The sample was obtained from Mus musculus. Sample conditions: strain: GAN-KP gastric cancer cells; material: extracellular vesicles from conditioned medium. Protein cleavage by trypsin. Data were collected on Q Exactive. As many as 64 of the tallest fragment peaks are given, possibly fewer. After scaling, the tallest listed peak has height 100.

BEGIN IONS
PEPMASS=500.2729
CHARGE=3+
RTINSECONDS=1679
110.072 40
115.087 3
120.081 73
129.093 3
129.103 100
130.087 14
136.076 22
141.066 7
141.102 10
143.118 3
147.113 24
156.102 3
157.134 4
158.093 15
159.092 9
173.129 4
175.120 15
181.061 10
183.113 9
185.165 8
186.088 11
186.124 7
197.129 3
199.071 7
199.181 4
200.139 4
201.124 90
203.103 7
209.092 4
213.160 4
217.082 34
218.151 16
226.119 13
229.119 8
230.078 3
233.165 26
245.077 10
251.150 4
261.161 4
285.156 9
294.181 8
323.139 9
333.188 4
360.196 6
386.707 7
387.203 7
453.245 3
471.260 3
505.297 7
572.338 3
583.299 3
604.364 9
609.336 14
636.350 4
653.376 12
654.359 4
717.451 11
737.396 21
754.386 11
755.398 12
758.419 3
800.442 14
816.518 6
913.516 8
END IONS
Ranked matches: {"DLDNKLFGQHLAK": "99%"}
Formula: C67H107N19O20
Calculated monoisotopic mass: 1497.7940 Da
Precursor error: +1.9 ppm
Bonds covered: 6 of 12
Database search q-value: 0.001
Source protein: Torsin-1A (Tor1a, Q9ER39)
Residues: 65-77
Organism: Mus musculus
Precursor neutral mass: 1497.797 Da
Assigned peaks: 110.07: imm(H), 120.08: imm(F), 129.10: y_1-H2O, 130.09: y_1-NH3, 147.11: y_1, 200.14: y_2-H2O, 201.12: a_2, 218.15: y_2, 229.12: b_2, 471.26: int(LDNK), 636.35: y_6-NH3, 653.38: y_6, 800.44: y_7, 913.52: y_8